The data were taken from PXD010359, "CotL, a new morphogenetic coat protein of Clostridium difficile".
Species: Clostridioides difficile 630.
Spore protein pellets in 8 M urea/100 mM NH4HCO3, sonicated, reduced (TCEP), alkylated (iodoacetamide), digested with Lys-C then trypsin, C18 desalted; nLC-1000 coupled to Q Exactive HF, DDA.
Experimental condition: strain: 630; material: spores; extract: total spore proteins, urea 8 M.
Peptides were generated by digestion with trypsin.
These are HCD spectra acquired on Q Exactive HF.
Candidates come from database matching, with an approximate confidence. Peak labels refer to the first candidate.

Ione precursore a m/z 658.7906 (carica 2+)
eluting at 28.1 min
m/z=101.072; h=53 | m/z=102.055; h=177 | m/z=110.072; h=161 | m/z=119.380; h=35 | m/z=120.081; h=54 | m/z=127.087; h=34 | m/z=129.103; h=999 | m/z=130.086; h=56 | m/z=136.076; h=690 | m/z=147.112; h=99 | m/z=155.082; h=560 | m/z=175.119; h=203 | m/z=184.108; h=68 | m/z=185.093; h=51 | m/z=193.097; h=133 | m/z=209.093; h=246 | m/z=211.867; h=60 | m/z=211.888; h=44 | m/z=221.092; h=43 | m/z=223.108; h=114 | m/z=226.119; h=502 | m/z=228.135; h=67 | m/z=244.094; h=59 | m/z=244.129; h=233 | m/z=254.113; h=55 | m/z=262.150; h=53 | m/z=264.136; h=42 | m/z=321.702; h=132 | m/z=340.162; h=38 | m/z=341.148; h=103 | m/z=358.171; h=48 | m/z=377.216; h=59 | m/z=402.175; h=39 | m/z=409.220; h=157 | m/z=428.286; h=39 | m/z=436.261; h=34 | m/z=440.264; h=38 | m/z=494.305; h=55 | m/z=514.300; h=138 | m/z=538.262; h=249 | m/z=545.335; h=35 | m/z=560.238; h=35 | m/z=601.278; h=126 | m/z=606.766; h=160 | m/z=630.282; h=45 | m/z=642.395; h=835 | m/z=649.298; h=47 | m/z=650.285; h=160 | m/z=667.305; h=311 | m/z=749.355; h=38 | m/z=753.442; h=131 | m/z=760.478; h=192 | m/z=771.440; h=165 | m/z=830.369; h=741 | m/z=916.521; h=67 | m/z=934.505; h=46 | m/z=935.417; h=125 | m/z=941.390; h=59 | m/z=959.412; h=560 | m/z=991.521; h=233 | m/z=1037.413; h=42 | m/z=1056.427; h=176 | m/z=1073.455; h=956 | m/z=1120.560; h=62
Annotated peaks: 175.119 = y1, 262.150 = y2, 409.220 = y3, 538.262 = y4, 667.305 = y5, 830.369 = y6, 959.412 = y7, 1073.455 = y8, 601.278 = y9 2+, 244.129 = b2, 358.171 = b3, 649.298 = y5-H2O, 1056.427 = y8-NH3, 226.119 = b2-H2O, 340.162 = b3-H2O, 341.148 = b3-NH3, 1037.413 = b8-H2O, 244.094 = int(NE), 102.055 = immonium E, 120.081 = immonium F, 136.076 = immonium Y
Potential peptides: {"DKNEYEEFSR": "99%"}
Modified residues: none | Monoisotopic mass: 1315.5681 Da | Precursor mass error: -1.1 ppm | Bond coverage: 9 of 9 | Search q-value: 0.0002 | Protein match: CoA enzyme activase (CD630_17690, Q186X9) | Neutral mass: 1315.567 Da | Order taken from the database: none